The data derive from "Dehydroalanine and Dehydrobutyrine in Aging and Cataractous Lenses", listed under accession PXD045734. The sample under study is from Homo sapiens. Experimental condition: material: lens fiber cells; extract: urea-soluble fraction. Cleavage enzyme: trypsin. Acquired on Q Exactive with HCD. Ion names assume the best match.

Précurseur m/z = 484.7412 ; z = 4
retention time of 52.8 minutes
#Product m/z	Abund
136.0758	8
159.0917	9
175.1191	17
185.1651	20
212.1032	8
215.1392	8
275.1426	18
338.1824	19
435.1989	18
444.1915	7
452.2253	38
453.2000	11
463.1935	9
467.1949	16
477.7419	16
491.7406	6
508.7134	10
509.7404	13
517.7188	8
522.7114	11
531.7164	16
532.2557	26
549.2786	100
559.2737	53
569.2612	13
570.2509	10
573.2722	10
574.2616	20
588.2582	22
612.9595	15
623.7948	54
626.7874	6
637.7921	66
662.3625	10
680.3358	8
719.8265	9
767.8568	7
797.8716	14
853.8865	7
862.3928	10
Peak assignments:
y(4)	549.28
y(3)	452.23
y(4)-17	532.26
a(2)	185.17
y(2)	338.18
y(4)^2+	275.14
y(3)-17	435.20
y(1)	175.12
y(12)^2+	797.87
y(8)^2+	570.25
y(5)	662.36
y(13)^2+	862.39
y(10)^2+	719.83
W immonium	159.09
Y immonium	136.08
PN internal	212.10
y(13)-17^2+	853.89
y(9)^2+	626.79
Peptide: VLEGVWIFYELPNYR and a potassium ion in place of a proton (+37.956 Da), position not fixed by the fragments (high)
Source protein: Gamma-crystallin S (CRYGS, P22914)
Protein positions: 132-146
Neutral mass: 1934.936 Da